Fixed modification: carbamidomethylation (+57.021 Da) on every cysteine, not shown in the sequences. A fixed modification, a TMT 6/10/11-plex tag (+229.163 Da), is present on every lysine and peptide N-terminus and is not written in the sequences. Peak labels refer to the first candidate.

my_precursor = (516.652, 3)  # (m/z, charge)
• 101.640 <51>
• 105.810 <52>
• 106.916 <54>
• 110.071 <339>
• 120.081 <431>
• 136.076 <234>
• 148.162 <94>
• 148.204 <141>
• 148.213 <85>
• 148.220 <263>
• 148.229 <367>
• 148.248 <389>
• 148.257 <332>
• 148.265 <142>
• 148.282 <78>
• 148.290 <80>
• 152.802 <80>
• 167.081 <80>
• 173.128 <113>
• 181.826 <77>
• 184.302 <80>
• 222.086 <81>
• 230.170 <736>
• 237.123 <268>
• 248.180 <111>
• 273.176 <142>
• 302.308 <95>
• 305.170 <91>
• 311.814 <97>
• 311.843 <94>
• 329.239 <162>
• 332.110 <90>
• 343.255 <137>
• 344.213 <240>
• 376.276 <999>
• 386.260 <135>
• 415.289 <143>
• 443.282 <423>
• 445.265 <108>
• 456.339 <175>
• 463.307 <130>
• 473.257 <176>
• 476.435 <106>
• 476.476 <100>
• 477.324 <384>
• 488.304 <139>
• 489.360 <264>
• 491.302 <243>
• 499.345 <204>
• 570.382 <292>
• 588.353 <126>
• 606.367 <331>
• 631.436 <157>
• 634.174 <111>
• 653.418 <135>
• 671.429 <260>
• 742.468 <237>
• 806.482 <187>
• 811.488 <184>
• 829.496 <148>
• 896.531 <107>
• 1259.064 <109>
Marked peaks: y1 at 376.276 | y2 at 477.324 | y3 at 606.367 | y5 at 806.482 | b1 at 343.255 | b2 at 456.339 | b3 at 570.382 | b4 at 671.429 | b5 at 742.468 | b6 at 829.496 | y3-H2O at 588.353 | b4-H2O at 653.418 | b6-H2O at 811.488 | intact tag at 230.170
Top candidate: LLNTASLETK (prob. 99%)
Formula: C63[13C]8H124N14[15N]2O21
Theoretical neutral mass: 1546.9336 Da
Intensity explained: 36%
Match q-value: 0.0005
Source protein: Spectrin repeat containing nuclear envelope protein 2 (SYNE2, A0ABI7ZTI8)
Location: 5767-5776
Taxon: Felis catus
Residues whose order the peaks leave open: none

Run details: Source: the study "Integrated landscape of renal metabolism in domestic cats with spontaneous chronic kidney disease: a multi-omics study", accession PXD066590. In terms of species, the sample is from Felis catus. The sample: material: kidney medulla. Peptides were generated by digestion with trypsin. The mass spectrometer used for acquisition was Orbitrap Fusion Lumos.